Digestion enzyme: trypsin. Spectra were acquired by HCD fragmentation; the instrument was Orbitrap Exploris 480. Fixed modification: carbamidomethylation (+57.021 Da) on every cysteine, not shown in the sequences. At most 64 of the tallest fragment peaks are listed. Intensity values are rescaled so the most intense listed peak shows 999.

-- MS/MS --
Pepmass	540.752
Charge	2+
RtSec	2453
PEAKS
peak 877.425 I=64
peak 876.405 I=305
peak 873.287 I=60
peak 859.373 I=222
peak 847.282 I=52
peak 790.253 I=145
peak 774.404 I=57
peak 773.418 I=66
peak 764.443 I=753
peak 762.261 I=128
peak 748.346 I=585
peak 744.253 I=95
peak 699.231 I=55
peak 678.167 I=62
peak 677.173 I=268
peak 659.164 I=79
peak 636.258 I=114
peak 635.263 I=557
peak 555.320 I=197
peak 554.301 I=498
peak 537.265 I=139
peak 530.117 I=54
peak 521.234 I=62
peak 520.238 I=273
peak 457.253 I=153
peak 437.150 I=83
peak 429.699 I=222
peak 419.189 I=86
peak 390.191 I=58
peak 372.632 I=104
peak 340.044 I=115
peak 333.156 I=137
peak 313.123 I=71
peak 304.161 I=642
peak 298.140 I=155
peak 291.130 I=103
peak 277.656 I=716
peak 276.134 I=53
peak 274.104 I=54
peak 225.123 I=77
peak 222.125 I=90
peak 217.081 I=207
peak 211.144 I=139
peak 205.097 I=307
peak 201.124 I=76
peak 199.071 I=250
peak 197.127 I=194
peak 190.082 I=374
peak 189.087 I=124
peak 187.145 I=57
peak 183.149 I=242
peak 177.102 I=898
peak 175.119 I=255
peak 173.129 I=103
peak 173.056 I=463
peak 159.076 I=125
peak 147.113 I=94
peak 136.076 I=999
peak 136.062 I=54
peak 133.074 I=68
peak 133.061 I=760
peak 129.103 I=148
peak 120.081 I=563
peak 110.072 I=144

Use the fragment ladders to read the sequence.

From precursor m/z 540.752 and charge 2+, the neutral mass comes to 1079.489 Da.

y ladder from the C-terminus, baseline water + proton = 19.018:
y1 175.119: +156.101 = R
y2 304.161: +129.042 = E
y3 419.189: +115.028 = D
y4 520.238: +101.049 = T
y5 635.263: +115.025 = D
y6 748.346: +113.083 = L/I
y7 876.405: +128.059 = Q
From the end of the y ladder to the whole peptide (MH+): 204.09 = a gap that may be F + G (this step gives no order)

Reading from the N-terminal end, the b series starts at a proton (1.007):
b2 205.097: +204.090 = a gap that may be F + G (this step gives no order)
b3 333.156: +128.059 = Q

The steps fix <204.090>QLDTDER, where a mass stands for residues that they leave open. L = Leu or Ile.

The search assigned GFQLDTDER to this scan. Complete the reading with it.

204.090: GF, 204.090 by calculation
The whole peptide comes to 1079.488 Da, against 1079.489 measured.

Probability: 99%
Fragment assignments: 120.081 imm. F | 175.119 y1+ | 177.102 a2+ | 205.097 b2+ | 304.161 y2+ | 333.156 b3+ | 419.189 y3+ | 429.699 y7-H2O++ | 520.238 y4+ | 635.263 y5+ | 748.346 y6+ | 859.373 y7-NH3+ | 876.405 y7+